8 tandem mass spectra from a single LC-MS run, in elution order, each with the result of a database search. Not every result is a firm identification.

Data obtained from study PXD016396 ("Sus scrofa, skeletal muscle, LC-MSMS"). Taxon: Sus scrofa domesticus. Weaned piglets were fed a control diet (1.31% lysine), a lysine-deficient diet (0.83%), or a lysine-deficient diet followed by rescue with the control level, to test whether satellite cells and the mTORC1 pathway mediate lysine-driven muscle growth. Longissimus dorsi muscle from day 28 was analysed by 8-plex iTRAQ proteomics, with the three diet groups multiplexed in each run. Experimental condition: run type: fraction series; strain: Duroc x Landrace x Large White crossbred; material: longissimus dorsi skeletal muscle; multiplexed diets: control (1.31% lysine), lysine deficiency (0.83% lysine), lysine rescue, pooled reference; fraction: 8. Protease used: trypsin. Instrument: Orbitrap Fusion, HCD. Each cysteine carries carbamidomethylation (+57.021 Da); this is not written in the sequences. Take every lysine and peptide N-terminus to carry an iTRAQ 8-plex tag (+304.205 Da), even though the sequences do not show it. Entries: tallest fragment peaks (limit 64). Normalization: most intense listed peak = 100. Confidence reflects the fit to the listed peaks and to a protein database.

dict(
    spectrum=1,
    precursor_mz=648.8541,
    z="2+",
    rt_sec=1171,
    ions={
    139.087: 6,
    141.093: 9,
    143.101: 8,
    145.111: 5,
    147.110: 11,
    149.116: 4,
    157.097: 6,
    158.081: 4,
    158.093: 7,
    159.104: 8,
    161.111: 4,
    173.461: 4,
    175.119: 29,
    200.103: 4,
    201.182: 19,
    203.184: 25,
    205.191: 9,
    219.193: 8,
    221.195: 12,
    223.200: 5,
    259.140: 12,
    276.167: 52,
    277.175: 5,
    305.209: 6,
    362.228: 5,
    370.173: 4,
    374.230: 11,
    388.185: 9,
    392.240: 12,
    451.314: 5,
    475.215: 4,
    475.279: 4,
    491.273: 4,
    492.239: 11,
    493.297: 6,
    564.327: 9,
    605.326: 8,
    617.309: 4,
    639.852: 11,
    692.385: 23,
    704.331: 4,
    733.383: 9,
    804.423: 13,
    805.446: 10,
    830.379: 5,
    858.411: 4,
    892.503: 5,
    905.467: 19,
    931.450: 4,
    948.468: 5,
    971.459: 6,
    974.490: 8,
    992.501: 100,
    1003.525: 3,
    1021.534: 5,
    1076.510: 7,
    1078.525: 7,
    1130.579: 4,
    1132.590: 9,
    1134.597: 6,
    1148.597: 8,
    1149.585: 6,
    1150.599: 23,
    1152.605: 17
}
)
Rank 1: STAQISETR
ID confidence: 99%
Modified residues: only the fixed ones
Formula: C46[13C]7H93N16[15N]O20
Cleavage: one end was not made by the enzyme
Annotated peaks:
| m/z | ion |
|---|---|
| 276.167 | y2 |
| 175.119 | y1 |
| 692.385 | b4 |
| 905.467 | y8 |
| 804.423 | y7 |
| 392.240 | b1 |
| 259.140 | y2-NH3 |
| 639.852 | prec-H2O(2+) |
| 492.239 | y4 |
| 564.327 | b3 |
| 733.383 | y6 |
| 388.185 | y3-NH3 |
| 605.326 | y5 |
| 158.093 | y1-NH3 |
| 493.297 | b2 |
| 1021.534 | b7 |
| 892.503 | b6 |
| 475.279 | b2-H2O |
| 475.215 | y4-NH3 |
| 1003.525 | b7-H2O |

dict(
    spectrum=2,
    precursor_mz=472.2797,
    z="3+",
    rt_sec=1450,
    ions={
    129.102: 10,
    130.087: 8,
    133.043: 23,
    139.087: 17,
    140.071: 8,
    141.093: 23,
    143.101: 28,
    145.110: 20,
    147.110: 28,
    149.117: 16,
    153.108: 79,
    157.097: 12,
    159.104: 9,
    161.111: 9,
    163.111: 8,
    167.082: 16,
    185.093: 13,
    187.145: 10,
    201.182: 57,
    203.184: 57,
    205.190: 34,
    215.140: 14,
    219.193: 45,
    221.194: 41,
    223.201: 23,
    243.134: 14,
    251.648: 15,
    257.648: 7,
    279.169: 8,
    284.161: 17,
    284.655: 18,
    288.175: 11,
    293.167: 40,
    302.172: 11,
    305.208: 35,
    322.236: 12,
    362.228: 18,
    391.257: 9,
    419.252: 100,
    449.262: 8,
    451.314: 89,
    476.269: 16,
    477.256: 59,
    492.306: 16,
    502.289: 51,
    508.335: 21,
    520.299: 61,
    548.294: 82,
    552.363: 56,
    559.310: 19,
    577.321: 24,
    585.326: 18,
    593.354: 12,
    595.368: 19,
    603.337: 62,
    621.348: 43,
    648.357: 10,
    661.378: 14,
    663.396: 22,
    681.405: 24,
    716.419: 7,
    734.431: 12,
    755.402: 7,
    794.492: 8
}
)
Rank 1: NTTLETK
ID confidence: 99%
Modified residues: only the fixed ones
Formula: C47[13C]14H107N15[15N]2O20
Cleavage: one end was not made by the enzyme
Annotated peaks:
| m/z | ion |
|---|---|
| 419.252 | b1 |
| 451.314 | y1 |
| 603.337 | b3-H2O |
| 520.299 | b2 |
| 552.363 | y2 |
| 502.289 | b2-H2O |
| 621.348 | b3 |
| 305.208 | cleaved tag |
| 681.405 | y3 |
| 663.396 | y3-H2O |
| 492.306 | a2 |
| 734.431 | b4 |
| 593.354 | a3 |
| 391.257 | a1 |
| 794.492 | y4 |
| 716.419 | b4-H2O |

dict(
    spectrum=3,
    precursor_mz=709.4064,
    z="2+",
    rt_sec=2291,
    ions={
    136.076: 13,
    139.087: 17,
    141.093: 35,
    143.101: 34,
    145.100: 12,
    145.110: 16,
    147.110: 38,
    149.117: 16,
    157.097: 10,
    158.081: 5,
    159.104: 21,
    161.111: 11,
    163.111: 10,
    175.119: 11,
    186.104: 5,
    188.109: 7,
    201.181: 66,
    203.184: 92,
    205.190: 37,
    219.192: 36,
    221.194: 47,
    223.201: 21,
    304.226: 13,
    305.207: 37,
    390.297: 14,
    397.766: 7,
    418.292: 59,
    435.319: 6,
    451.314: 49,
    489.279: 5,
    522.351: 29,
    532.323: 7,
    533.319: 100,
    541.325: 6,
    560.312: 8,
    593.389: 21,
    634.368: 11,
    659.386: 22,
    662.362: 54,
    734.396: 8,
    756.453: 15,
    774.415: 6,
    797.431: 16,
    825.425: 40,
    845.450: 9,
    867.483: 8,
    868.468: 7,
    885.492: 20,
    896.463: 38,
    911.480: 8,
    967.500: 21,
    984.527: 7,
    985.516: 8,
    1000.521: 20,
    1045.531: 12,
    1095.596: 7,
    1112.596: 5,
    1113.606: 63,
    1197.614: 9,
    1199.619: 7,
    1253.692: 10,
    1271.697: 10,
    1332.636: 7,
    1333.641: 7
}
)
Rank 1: LDEYAAK
ID confidence: 99%
Modified residues: only the fixed ones
Formula: C50[13C]14H104N14[15N]2O19
Cleavage: one end was not made by the enzyme
Annotated peaks:
| m/z | ion |
|---|---|
| 533.319 | b2 |
| 418.292 | b1 |
| 662.362 | b3 |
| 451.314 | y1 |
| 825.425 | b4 |
| 896.463 | b5 |
| 522.351 | y2 |
| 967.500 | b6 |
| 593.389 | y3 |
| 1000.521 | y6 |
| 885.492 | y5 |
| 797.431 | a4 |
| 756.453 | y4 |
| 390.297 | a1 |
| 136.076 | imm(Y) |
| 634.368 | a3 |
| 867.483 | y5-H2O |
| 868.468 | y5-NH3 |

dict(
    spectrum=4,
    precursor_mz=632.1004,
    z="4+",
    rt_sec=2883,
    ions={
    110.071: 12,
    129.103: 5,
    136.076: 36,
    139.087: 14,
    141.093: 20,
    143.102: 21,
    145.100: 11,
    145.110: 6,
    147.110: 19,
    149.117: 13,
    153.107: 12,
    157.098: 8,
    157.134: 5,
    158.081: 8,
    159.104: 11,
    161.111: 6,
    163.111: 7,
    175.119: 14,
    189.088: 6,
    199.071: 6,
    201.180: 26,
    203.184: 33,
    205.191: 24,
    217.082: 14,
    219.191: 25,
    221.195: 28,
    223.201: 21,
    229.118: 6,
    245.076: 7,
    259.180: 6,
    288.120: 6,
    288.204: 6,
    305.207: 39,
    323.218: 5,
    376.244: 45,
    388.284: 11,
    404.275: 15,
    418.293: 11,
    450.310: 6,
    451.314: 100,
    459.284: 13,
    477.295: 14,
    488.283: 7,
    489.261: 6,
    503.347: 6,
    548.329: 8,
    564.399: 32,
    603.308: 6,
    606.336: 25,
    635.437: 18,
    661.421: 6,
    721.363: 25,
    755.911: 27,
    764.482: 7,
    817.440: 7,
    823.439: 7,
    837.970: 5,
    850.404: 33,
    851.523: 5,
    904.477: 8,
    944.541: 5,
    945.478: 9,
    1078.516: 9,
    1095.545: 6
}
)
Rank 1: ATEDELDKYSEALK selected as M+1
ID confidence: 99%
Modified residues: only the fixed ones
Formula: C90[13C]21H182N25[15N]3O37
Annotated peaks:
| m/z | ion |
|---|---|
| 451.314 | y1 |
| 376.244 | b1 |
| 136.076 | imm(Y) |
| 850.404 | b5 |
| 564.399 | y2 |
| 755.911 | b8(2+) |
| 721.363 | b4 |
| 606.336 | b3 |
| 635.437 | y3 |
| 217.082 | internal SE |
| 477.295 | b2 |
| 459.284 | b2-H2O |
| 1078.516 | b7 |
| 945.478 | b11(2+) |
| 548.329 | internal DK |
| 245.076 | internal ED |
| 764.482 | y4 |
| 229.118 | internal LD |
| 199.071 | internal SE-H2O |
| 288.120 | internal SEA |

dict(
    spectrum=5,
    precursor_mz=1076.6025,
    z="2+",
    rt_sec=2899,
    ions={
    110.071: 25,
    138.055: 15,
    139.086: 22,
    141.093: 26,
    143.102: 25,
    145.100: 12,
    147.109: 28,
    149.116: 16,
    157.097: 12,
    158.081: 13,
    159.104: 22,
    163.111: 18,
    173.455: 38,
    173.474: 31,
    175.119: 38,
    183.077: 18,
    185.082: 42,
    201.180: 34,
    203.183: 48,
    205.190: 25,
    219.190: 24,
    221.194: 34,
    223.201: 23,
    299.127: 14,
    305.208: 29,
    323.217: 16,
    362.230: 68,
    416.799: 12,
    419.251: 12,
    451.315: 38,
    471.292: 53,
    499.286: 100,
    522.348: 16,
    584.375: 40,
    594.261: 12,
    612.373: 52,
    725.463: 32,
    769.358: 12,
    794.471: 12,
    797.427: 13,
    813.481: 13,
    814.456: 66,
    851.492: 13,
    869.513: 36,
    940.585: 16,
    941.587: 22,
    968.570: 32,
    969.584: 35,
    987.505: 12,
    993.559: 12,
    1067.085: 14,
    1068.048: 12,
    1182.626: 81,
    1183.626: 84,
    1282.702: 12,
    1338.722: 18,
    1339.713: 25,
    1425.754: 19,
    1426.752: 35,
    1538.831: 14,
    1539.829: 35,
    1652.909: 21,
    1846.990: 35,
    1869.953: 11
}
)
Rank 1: GHLLSGVPVGDQNLAGGVR selected as M+2
ID confidence: 99%
Modified residues: only the fixed ones
Formula: C86[13C]7H156N29[15N]O28
Annotated peaks:
| m/z | ion |
|---|---|
| 499.286 | b2 |
| 1183.626 | y12 M+1 |
| 1182.626 | y12 |
| 362.230 | b1 |
| 814.456 | y8 |
| 471.292 | a2 |
| 612.373 | b3 |
| 584.375 | a3 |
| 175.119 | y1 |
| 869.513 | b6 |
| 1426.752 | y15 M+1 |
| 1539.829 | y16 M+1 |
| 725.463 | b4 |
| 968.570 | b7 |
| 110.071 | imm(H) |
| 941.587 | a7 M+1 |
| 1425.754 | y15 |
| 1338.722 | y14 |
| 940.585 | a7 |
| 1067.085 | prec-NH3(2+) |
| 1538.831 | y16 |
| 851.492 | b6-H2O |
| 797.427 | y8-NH3 |
| 794.471 | b5-H2O |
| 157.097 | internal GV |

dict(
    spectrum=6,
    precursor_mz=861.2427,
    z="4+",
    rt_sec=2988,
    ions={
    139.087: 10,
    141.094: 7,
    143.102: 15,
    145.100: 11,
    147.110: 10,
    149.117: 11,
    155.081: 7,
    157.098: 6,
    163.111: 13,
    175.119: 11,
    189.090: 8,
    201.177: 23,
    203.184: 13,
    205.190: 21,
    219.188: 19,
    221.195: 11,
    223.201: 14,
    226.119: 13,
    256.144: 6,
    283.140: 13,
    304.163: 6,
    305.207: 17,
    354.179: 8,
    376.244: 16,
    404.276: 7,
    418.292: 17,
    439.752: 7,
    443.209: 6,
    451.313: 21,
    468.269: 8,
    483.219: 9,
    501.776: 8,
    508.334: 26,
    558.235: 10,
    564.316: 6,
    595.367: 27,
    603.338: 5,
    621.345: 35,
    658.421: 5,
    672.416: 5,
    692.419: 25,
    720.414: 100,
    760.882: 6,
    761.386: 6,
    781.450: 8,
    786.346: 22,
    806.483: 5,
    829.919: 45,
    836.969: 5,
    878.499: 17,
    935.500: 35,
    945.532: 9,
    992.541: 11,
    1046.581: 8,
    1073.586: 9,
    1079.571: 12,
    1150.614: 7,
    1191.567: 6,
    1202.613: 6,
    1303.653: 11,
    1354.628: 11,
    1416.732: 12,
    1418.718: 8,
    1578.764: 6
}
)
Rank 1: VKLEQHVDDLEGSLEQEKK selected as M+1
ID confidence: 50%
Other possibilities: VKLEQHVDDLEGSLEQ[Deamidated]EKK (5%); another sequence or form (45%)
Annotated peaks for the leading candidate:
| m/z | ion |
|---|---|
| 595.367 | b5-NH3(2+) |
| 451.313 | y1 |
| 404.276 | b1 |
| 836.969 | b9(2+) |
| 672.416 | b6(2+) |

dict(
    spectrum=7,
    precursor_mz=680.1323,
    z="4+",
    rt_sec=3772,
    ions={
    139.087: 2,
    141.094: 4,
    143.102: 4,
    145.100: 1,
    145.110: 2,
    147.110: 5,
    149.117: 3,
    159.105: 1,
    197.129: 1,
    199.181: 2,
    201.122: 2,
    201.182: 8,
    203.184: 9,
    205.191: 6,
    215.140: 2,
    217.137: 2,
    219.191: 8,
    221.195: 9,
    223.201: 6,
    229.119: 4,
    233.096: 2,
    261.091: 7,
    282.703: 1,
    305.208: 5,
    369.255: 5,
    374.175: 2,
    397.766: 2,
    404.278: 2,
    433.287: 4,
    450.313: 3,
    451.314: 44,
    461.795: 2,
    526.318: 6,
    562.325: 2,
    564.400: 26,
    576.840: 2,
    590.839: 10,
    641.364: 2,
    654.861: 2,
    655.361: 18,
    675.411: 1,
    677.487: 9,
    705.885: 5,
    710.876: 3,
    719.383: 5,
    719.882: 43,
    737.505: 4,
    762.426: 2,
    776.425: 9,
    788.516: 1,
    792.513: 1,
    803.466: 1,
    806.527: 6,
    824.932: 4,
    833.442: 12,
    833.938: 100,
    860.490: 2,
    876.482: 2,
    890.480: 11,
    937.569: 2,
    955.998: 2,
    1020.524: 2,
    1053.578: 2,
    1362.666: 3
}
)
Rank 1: KGAGEEEEIDIMELLK selected as M+1
ID confidence: 99%
Modified residues: only the fixed ones
Formula: C98[13C]21H202N27[15N]3O38S
Protein's organism: Sus scrofa
Annotated peaks:
| m/z | ion |
|---|---|
| 833.938 | b10(2+) |
| 451.314 | y1 |
| 719.882 | b8(2+) |
| 564.400 | y2 |
| 655.361 | b7(2+) |
| 833.442 | y11(2+) |
| 890.480 | b11(2+) |
| 590.839 | b6(2+) |
| 776.425 | b9(2+) |
| 677.487 | y3 |
| 261.091 | internal ME |
| 526.318 | b5(2+) |
| 806.527 | y4 |
| 369.255 | b1(2+) |
| 824.932 | b10-H2O(2+) |
| 229.119 | internal ID |
| 737.505 | b1 |
| 433.287 | b3(2+) |
| 710.876 | b8-H2O(2+) |
| 1020.524 | b13(2+) |
| 937.569 | y5 |
| 233.096 | internal ME-CO |
| 374.175 | internal IME |
| 955.998 | b12(2+) |
| 201.122 | internal ID-CO |
| 397.766 | b2(2+) |
| 461.795 | b4(2+) |
| 282.703 | y2(2+) |
| 788.516 | y4-H2O |

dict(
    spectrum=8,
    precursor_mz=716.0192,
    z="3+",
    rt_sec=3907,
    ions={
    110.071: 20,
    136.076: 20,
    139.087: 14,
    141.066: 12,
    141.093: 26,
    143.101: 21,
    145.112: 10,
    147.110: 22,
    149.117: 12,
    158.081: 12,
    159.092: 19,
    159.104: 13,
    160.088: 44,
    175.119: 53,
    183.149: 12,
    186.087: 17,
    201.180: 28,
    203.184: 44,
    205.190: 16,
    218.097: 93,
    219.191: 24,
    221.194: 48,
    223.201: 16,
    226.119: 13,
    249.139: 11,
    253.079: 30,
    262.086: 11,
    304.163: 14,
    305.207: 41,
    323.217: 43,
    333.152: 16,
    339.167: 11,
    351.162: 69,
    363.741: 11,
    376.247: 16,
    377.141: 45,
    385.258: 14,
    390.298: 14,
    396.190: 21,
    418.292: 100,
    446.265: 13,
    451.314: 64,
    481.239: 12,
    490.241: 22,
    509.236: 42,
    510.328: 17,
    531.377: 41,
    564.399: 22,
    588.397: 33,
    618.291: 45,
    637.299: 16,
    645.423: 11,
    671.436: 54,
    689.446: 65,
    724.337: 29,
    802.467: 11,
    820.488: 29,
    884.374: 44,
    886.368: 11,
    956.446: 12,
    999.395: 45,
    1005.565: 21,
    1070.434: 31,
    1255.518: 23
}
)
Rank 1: LLGTMAGGAADCSFWER
ID confidence: 99%
Modified residues: only the fixed ones
Formula: C86[13C]7H144N25[15N]O28S2
Cleavage: one end was not made by the enzyme
Annotated peaks:
| m/z | ion |
|---|---|
| 418.292 | b1 |
| 689.446 | b4 |
| 671.436 | b4-H2O |
| 175.119 | y1 |
| 999.395 | y7 |
| 884.374 | y6 |
| 531.377 | b2 |
| 588.397 | b3 |
| 1070.434 | y8 |
| 820.488 | b5 |
| 724.337 | y5 |
| 1255.518 | y11 |
| 490.241 | y3 |
| 1005.565 | b8 |
| 159.092 | imm(W) |
| 186.087 | internal AGG |
| 637.299 | y4 |
| 390.298 | a1 |
| 304.163 | y2 |
| 802.467 | b5-H2O |